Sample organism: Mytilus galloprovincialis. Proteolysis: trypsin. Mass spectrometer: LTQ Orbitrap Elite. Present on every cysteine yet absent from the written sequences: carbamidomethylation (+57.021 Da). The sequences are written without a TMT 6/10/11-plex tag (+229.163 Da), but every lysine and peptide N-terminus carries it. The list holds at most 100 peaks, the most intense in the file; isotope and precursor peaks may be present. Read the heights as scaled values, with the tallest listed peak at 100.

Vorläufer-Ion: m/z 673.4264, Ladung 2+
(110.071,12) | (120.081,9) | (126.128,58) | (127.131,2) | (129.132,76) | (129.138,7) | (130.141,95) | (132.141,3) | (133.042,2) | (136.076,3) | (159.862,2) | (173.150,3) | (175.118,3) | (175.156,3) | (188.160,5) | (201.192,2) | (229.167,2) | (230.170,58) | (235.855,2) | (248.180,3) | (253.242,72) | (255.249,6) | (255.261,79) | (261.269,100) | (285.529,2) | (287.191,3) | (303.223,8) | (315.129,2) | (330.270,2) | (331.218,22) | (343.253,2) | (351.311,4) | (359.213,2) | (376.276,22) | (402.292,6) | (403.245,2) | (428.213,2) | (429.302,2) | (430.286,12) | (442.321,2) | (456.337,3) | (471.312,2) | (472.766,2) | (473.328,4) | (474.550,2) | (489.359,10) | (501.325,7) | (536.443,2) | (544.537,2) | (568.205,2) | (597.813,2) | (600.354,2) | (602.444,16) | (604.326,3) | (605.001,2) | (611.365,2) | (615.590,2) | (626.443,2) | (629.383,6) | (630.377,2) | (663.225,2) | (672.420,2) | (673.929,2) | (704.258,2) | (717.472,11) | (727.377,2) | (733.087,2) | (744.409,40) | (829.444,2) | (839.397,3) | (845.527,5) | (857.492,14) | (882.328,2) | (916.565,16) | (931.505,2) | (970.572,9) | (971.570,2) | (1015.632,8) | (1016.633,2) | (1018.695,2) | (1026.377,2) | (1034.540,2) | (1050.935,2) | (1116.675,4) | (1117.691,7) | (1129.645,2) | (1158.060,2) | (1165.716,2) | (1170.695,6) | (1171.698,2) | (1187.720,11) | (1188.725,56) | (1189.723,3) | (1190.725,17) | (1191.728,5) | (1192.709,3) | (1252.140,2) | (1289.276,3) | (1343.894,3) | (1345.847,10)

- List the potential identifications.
  TVAQDLLK
Match probability: 99%
Also possible: none

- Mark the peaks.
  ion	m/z
y1	376.276
y2	489.359
y3	602.444
y4	717.472
y5	845.527
y6	916.565
y7	1015.632
b1	331.218
b2	430.286
b3	501.325
b4	629.383
b5	744.409
b6	857.492
b7	970.572
b4-H2O	611.365
b5-NH3	727.377
a1	303.223
a2	402.292
a3	473.328
p	1345.847
internal-AQD	315.129
internal-AQDL	428.213
whole tag	230.170
tag reporter	126.128
tag reporter	127.131
tag reporter	129.132
tag reporter	129.138
tag reporter	130.141
b7 isotope	971.570
y7 isotope	1016.633

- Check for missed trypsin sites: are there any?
  It has none.

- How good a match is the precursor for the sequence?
  m/z (calc) = 673.4264; error = 0.0 ppm.

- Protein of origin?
  Myosin I (MGAL_10B026150, A0A8B6BZN5), residues 1520 to 1527.